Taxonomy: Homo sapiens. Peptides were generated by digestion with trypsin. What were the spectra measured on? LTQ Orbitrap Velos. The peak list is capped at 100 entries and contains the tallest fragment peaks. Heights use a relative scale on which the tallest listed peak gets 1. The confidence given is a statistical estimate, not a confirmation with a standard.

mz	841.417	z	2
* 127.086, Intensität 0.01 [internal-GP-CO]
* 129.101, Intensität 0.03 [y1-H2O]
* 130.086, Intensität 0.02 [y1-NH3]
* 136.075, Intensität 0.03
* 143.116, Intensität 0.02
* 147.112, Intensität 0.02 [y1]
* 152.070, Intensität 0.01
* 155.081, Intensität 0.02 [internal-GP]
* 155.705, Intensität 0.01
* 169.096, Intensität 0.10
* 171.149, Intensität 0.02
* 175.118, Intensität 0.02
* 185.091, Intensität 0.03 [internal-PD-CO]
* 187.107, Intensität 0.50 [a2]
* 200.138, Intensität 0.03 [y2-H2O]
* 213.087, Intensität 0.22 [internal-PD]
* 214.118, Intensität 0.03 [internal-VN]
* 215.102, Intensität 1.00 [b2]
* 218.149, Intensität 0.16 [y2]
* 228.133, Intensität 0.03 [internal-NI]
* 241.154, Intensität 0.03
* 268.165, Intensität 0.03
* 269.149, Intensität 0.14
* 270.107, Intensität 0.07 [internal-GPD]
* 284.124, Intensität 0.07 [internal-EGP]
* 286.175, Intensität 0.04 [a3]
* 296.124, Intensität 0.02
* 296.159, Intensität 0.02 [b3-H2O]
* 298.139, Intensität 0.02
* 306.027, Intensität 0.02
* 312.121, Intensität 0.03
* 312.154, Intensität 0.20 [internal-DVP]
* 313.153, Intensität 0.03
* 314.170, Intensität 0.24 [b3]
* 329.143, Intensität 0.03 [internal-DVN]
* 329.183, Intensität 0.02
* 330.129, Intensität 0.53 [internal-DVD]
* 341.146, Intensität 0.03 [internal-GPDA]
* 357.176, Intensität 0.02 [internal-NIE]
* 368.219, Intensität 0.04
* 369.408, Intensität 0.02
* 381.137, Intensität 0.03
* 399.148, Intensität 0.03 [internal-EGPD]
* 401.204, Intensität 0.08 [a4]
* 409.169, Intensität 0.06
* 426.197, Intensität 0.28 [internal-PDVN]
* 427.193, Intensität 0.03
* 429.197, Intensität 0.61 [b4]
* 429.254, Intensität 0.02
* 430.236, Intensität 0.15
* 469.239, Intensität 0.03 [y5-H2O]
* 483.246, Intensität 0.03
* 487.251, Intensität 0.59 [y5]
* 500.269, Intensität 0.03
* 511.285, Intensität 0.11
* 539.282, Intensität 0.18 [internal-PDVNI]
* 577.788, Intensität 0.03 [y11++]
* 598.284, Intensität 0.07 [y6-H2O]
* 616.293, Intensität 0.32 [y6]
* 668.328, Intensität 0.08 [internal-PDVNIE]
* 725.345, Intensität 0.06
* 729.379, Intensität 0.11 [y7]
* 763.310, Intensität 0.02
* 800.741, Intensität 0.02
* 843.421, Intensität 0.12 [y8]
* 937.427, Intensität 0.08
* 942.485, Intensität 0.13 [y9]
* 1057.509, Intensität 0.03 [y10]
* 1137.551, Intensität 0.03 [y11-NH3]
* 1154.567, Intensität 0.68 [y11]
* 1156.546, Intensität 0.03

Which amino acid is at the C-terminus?
Lysine, K.

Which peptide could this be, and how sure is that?
VDVDVPDVNIEGPDAK
Confidence: 99%
Next best: -

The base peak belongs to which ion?
m/z 215.102 is labelled b2, which refers to the first 2 residues (VD), charge 1+.

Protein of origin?
Neuroblast differentiation-associated protein AHNAK (AHNAK, Q09666), residues 3186 to 3201.

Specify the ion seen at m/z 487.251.
m/z 487.251 is y5: the last 5 residues (GPDAK), charge 1+.

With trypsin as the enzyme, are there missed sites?
The peptide contains none.